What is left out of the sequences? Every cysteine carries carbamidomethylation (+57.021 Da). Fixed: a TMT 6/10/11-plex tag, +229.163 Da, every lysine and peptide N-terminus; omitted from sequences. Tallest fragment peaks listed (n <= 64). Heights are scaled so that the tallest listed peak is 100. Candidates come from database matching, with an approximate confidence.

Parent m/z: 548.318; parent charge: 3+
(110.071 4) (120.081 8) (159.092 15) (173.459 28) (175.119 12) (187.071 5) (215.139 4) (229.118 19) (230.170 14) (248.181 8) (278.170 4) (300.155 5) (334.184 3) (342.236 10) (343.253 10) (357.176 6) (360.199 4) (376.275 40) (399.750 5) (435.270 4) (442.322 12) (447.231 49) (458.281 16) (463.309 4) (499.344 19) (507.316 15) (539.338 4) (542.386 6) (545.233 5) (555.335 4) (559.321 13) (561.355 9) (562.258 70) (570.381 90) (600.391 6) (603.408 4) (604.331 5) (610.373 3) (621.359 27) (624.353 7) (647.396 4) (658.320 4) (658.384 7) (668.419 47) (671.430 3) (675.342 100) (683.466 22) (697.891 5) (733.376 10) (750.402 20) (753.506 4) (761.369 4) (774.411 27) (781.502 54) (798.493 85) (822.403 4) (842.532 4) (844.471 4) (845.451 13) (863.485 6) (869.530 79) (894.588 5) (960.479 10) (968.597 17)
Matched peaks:
| m/z | ion |
|---|---|
| 175.12 | y1 |
| 360.20 | y3 |
| 447.23 | y4 |
| 562.26 | y5 |
| 675.34 | y6 |
| 774.41 | y7 |
| 845.45 | y8 |
| 960.48 | y9 |
| 343.25 | b1 |
| 442.32 | b2 |
| 499.34 | b3 |
| 570.38 | b4 |
| 683.47 | b5 |
| 798.49 | b6 |
| 869.53 | b7 |
| 968.60 | b8 |
| 545.23 | y5-NH3 |
| 658.32 | y6-NH3 |
| 542.39 | a4 |
| 187.07 | int DA |
| 229.12 | int LD |
| 300.16 | int ALD |
| 357.18 | int GALD |
| 230.17 | tag ion |
ID: LVGALDAVLDSNAR
Estimated confidence: 0.99
PTMs: only the fixed ones
Monoisotopic mass: 1641.9253 Da
Bond coverage: 12 of 13
Protein match: TBC1 domain family member 8 (TBC1D8, O95759)
Position in protein: 45-58
Species: Homo sapiens

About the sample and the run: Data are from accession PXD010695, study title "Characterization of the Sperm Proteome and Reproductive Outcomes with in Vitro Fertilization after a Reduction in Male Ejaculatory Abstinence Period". The specimen is from Homo sapiens. Peptides were generated by digestion with trypsin. Instrument and fragmentation method: Orbitrap Fusion, HCD.